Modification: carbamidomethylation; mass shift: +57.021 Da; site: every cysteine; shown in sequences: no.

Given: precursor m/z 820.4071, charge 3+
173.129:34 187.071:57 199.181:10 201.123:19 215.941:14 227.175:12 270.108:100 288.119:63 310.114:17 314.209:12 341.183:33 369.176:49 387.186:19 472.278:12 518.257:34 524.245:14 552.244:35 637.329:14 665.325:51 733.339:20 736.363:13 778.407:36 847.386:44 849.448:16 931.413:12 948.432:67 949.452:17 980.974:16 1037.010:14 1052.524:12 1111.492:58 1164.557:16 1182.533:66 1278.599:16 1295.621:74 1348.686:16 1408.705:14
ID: GETVLLEGDHILAYTNSQNQEK
Estimated probability: 0.99
Modifications: none; Mass error: +0.8 ppm; Intensity explained: 72%; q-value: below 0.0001; Protein: Trk system potassium uptake protein TrkA (IGS65_000925, A0AAX1K3D4); Residues: 192-213; Taxon: Streptococcus mutans; Neutral mass: 2458.199 Da; Stretches of unproven order: G1-E2, L5-H10, S17-Q18, N19-K22
Fragment matches:
518.257 y4
733.339 y6
847.386 y7
948.432 y8
1111.492 y9
1182.533 y10
1295.621 y11
1408.705 y12
1037.010 y18^2+
187.071 b2
288.119 b3
387.186 b4
1348.686 b13
931.413 y8-17
1278.599 y11-17
270.108 b3-18
369.176 b4-18
173.129 internal-TV-28
199.181 internal-LL-28
201.123 internal-TV
227.175 internal-LL
310.114 internal-GDH

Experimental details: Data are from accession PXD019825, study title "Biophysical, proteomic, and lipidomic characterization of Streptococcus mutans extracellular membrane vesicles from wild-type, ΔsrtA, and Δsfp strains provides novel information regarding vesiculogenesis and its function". Source organism: Streptococcus mutans serotype C. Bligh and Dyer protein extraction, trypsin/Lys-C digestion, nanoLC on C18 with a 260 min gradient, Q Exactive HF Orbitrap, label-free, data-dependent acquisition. Sample details: material: cytoplasmic membrane; medium: Terleckyj defined medium; genotype: sfp deletion. Protein digestion was performed with trypsin. MS instrument: Q Exactive HF.